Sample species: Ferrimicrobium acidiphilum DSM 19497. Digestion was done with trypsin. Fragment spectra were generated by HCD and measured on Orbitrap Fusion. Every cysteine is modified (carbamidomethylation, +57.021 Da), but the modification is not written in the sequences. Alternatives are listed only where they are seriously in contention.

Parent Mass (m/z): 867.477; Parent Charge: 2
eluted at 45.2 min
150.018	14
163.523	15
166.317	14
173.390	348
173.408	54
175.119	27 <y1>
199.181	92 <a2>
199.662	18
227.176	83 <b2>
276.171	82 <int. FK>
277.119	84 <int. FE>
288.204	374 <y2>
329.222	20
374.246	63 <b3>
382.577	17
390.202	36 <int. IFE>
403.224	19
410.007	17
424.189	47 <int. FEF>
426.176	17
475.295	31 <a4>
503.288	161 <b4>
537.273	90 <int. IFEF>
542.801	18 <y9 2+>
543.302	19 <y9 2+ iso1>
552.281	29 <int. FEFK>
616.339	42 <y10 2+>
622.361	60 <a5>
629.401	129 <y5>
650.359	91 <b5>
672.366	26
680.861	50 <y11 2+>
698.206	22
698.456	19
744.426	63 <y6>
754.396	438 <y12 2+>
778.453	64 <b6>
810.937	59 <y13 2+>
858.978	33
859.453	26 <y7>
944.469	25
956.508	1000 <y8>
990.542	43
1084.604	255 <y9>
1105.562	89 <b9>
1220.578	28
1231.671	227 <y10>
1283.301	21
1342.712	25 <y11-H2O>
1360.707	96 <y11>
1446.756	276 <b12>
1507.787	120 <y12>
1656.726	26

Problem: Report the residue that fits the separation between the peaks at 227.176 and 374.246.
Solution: The two peaks differ by 147.070; this matches phenylalanine (F), residue mass 147.068.

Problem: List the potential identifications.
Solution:
1) LIFEFKPDDLIDLR, probability 99%

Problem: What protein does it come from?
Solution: Glucose-6-phosphate 1-dehydrogenase (zwf1, A0A0D8FXE6), residues 349 to 362.

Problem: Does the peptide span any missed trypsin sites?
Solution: None present.

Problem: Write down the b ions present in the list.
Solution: b2, b3, b4, b5, b6, b9 and b12.

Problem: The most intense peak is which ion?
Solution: The ion observed at m/z 956.508 is y8. It represents the last 8 residues (PDDLIDLR), charge 1+.